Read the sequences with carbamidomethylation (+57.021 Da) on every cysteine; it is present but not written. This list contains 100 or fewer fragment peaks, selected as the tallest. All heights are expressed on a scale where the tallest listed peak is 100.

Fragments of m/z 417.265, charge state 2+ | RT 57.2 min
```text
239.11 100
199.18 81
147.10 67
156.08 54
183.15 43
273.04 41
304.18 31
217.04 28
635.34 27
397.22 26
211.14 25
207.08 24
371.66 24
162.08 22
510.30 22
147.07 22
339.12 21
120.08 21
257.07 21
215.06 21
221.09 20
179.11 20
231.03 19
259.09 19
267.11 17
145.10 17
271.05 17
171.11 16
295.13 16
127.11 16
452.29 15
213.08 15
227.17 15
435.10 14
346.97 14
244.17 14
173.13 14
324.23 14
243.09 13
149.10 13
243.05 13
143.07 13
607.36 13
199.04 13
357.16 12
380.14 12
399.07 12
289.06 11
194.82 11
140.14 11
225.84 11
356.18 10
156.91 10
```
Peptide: LIPILQH (low); else IIPILQH (low)
Assignments, assuming the first: 156.08 = y_1, 199.18 = a_2, 227.17 = b_2, 267.11 = y_2-17, 304.18 = y_5^2, 324.23 = b_3, 397.22 = y_3, 452.29 = int. PILQ, 510.30 = y_4, 607.36 = y_5

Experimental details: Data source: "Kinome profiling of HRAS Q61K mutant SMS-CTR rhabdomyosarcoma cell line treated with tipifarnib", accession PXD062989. The sample comes from Homo sapiens. Proteolysis was carried out with trypsin. These are HCD spectra acquired on Q Exactive HF.